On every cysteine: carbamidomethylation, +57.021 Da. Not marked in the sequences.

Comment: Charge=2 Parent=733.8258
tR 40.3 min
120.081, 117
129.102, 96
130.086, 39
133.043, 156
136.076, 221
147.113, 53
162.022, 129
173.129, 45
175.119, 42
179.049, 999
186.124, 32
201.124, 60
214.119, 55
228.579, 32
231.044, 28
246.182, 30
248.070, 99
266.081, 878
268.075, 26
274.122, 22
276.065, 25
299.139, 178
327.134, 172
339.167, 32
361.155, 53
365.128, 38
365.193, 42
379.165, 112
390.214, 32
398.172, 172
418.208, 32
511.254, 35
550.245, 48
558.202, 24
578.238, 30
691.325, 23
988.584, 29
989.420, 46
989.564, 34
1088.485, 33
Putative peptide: YYALCGFGGVLSC
Probability: 99%
Other contenders: none found
PTMs: only the fixed ones; Chemical formula: C66H95N15O19S2; Precursor mass error: +0.0 ppm; Share of listed intensity explained: 80%; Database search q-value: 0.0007; Source protein: Isoform B of Solute carrier family 25 member 3 (SLC25A3, Q00325-2); Position in protein: 63-75; Protein's organism: Homo sapiens; Measured neutral mass: 1465.637 Da; Specificity: one end was not made by the enzyme; Residues whose order the peaks leave open: C5-G9
What each peak is: 120.081 is immonium F; 133.043 is immonium C(cam); 136.076 is immonium Y; 173.129 is int LS-CO; 179.049 is y1; 201.124 is int LS; 214.119 is int GGV; 248.070 is y2-H2O; 266.081 is y2; 274.122 is int LC; 299.139 is a2; 327.134 is b2; 361.155 is y3-H2O; 365.128 is int CGF; 379.165 is y3; 398.172 is b3; 511.254 is b4; 989.420 is b9; 1088.485 is b10

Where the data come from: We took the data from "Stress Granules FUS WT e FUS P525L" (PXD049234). Source species: Homo sapiens. The sample: material: stress granule immunoprecipitate; genotype: FUS P525L; treatment: anti-GFP pull-down (GFP-G3BP1); stress: sodium arsenite 0.5 mM. Protease for the digest: trypsin. Spectra from Orbitrap Exploris 480, fragmentation method HCD.